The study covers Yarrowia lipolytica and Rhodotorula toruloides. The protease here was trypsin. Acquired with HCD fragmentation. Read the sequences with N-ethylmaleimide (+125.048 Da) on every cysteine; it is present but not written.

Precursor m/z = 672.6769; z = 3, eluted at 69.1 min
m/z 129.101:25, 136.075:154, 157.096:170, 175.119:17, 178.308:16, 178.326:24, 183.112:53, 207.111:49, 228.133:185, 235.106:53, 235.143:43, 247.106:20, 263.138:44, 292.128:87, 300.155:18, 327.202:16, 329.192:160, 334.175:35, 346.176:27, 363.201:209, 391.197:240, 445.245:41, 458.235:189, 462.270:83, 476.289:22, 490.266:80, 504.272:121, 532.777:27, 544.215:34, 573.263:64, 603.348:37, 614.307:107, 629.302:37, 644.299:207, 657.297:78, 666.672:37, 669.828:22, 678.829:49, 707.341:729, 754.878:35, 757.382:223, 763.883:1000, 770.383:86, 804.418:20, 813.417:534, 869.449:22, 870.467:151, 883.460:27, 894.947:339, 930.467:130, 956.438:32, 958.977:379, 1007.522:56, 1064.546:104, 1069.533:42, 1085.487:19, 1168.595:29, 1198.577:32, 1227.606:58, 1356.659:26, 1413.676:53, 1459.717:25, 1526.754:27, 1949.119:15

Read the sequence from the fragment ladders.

With a charge of 3+, the precursor at m/z 672.6769 amounts to 2015.009 Da as a neutral molecule.

Series: y; read from: C-terminus; start: water plus a proton (19.018):
y1 175.119: +156.101 = R
y3 329.192: +154.073 = a gap that fits G + P (order open)
y4 458.235: +129.043 = E
y5 573.263: +115.028 = D
y6 644.299: +71.036 = A
y7 757.382: +113.083 = L/I
y8 870.467: +113.085 = L/I
y9 1007.522: +137.055 = H
y10 1064.546: +57.024 = G
y11 1227.606: +163.060 = Y
y12 1356.659: +129.053 = E
y13 1413.676: +57.017 = G
y14 1526.754: +113.078 = L/I
Between the last y ion and the whole peptide (MH+): 489.26 = a gap that this step does not resolve

b ladder from the N-terminus, baseline proton = 1.007:
b 157.096: +156.089 = a gap that fits R, or G + V (order open)
b 228.133: +71.037 = A
b 391.197: +163.064 = Y
b 490.266: +99.069 = V
b 603.348: +113.082 = L/I

Reading, N- to C-terminus: [gap 156.089]AYVLGEYGHLLADE[gap 154.073]R (unresolved stretches are given as masses). Mass does not tell L from I, so L stands for either.

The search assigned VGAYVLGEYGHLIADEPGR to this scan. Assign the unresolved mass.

156.089: VG, 156.090 by calculation
154.073: PG, 154.074 by calculation
Calculated mass 2015.011 Da; observed 2015.009 Da.

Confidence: firm
Fragment assignments: 763.883 y_14^2, 707.341 y_13^2, 813.417 y_15^2, 958.977 y_18^2, 894.947 y_16^2, 391.197 b_4, 757.382 y_7, 363.201 a_4, 644.299 y_6, 458.235 y_4, 228.133 b_3, 157.096 b_2, 329.192 y_3, 136.075 Imm-Y, 870.467 y_8, 930.467 y_17^2, 614.307 y_11^2, 1064.546 y_10, 292.128 internal GAY, 462.270 a_5, 490.266 b_5, 573.263 y_5, 1227.606 y_11, 1007.522 y_9, 235.106 internal AY, 1413.676 y_13, 678.829 y_12^2, 207.111 internal AY-CO, 263.138 internal YV, 235.143 internal YV-CO, 666.672 p-H2O^3, 603.348 b_6, 334.175 internal AYV, 754.878 y_14-H2O^2, 532.777 y_10^2, 1526.754 y_14, 1356.659 y_12, 129.101 a_2, 669.828 y_12-H2O^2, 804.418 y_15-H2O^2, 300.155 internal LGE, 175.119 y_1